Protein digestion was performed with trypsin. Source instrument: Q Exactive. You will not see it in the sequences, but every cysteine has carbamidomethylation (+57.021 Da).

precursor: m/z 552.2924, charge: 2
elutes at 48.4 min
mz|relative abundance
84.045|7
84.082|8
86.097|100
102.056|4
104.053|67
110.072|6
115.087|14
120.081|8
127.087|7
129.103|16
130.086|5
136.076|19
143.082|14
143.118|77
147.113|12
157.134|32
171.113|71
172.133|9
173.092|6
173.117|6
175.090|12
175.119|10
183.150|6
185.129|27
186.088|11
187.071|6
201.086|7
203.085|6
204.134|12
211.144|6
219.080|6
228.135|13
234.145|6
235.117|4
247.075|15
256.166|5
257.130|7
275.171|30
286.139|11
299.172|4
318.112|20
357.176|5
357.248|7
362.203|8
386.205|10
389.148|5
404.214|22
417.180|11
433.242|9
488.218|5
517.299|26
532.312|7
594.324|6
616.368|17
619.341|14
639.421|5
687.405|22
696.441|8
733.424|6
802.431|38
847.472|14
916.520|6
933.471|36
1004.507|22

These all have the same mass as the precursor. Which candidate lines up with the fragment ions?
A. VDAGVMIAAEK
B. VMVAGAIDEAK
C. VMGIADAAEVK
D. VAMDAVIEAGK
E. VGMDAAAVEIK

D - VAMDAVIEAGK. Matching the b and y ions to the spectrum gives 3 for A, 2 for B, 3 for C, 13 for D and 2 for E.

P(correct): 0.99
Peak assignments:
m/z 84.045: immonium E-H2O
m/z 84.082: immonium K-NH3
m/z 86.097: immonium L/I
m/z 102.056: immonium E
m/z 104.053: immonium M
m/z 129.103: y1-H2O+
m/z 130.086: y1-NH3+
m/z 143.118: a2+
m/z 147.113: y1+
m/z 171.113: b2+
m/z 173.092: EA-CO internal
m/z 175.090: AM-CO internal
m/z 187.071: DA internal
m/z 201.086: EA internal
m/z 203.085: AM internal
m/z 204.134: y2+
m/z 219.080: MD-CO internal
m/z 247.075: MD internal
m/z 275.171: y3+
m/z 286.139: DAV internal
m/z 318.112: AMD internal
m/z 386.205: y4-H2O+
m/z 389.148: AMDA internal
m/z 404.214: y4+
m/z 417.180: b4+
m/z 488.218: b5+
m/z 517.299: y5+
m/z 616.368: y6+
m/z 687.405: y7+
m/z 802.431: y8+
m/z 933.471: y9+
m/z 1004.507: y10+
Probably co-isolated: AALNLSVAGASK, 2+, precursor 551.32. Ions: b2+ 143.082, y2+ 234.145, b3+ 256.166, y4+ 362.203, y5+ 433.242, y6+ 532.312, y7+ 619.341